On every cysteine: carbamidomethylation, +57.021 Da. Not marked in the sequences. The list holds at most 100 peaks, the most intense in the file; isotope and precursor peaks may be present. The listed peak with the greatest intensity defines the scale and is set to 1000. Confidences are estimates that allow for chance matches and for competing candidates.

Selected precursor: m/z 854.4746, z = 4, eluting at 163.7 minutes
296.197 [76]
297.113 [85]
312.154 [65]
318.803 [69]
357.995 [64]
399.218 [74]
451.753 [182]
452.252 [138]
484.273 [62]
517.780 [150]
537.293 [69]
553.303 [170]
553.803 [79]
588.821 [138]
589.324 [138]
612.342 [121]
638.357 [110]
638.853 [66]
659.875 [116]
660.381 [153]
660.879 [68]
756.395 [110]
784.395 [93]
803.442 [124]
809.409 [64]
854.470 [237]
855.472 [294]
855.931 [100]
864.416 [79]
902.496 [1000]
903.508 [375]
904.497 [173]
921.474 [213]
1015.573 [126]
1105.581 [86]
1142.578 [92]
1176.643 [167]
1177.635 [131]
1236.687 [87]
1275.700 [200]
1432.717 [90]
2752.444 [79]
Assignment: LVALHDASNIAAVIVEPMAGSAGVLIPPVGYLEK - uncertain
Neutral mass: 3413.869 Da
Assignments: 451.753 y(8) 2+, 452.252 y(8) 2+ isotope, 517.780 b(10) 2+, 553.303 b(11) 2+, 553.803 b(11) 2+ isotope, 588.821 b(12) 2+, 589.324 b(12) 2+ isotope, 638.357 b(13) 2+, 638.853 b(13) 2+ isotope, 854.470 parent 4+, 902.496 y(8), 921.474 b(9), 1015.573 y(9), 1105.581 b(11), 1176.643 b(12), 1275.700 b(13)

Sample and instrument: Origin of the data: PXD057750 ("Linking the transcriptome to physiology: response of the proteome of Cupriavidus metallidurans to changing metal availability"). Source species: Cupriavidus metallidurans CH34. Sample details: medium: Tris-buffered mineral salt medium with sodium gluconate. Proteins were digested with trypsin. Acquisition: HCD on Orbitrap Exploris 480.